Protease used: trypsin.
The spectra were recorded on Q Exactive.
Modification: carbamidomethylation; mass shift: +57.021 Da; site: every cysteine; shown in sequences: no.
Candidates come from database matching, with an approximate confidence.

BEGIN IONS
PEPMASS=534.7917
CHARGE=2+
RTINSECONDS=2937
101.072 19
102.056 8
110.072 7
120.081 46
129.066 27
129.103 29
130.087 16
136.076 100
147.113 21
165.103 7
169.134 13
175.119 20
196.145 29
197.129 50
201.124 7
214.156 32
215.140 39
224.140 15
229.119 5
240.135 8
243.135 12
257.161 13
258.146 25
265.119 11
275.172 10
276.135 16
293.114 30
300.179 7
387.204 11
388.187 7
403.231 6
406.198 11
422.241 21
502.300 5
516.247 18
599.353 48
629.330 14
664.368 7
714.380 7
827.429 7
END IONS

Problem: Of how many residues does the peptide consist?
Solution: The peptide has 8 residues.

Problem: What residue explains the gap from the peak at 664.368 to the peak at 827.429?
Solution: The spacing comes out at 163.061. That corresponds to tyrosine (Y), residue mass 163.063.

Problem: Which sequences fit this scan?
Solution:
#1 QIYEIFQK	0.99

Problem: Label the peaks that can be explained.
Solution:
| m/z | ion |
|---|---|
| 101.072 | a_1 |
| 102.056 | imm. E |
| 120.081 | imm. F |
| 129.103 | y_1-H2O |
| 130.087 | y_1-NH3 |
| 136.076 | imm. Y |
| 147.113 | y_1 |
| 214.156 | a_2 |
| 215.140 | int EI-CO |
| 224.140 | b_2-H2O |
| 243.135 | int EI |
| 257.161 | y_2-H2O |
| 258.146 | y_2-NH3 |
| 265.119 | int YE-CO |
| 275.172 | y_2 |
| 276.135 | int FQ |
| 293.114 | int YE |
| 387.204 | b_3-H2O |
| 388.187 | b_3-NH3 |
| 406.198 | int IYE |
| 422.241 | y_3 |
| 516.247 | b_4-H2O |
| 629.330 | b_5-H2O |
| 664.368 | y_5 |
| 827.429 | y_6 |

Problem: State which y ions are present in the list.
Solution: y1, y2, y3, y5 and y6.

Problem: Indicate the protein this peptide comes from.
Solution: RNA helicase (EIF4A2, A0A9L0RLT1), residues 197 to 204.

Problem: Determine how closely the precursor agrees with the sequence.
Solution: We calculate m/z 534.7898, so the error is +3.5 ppm.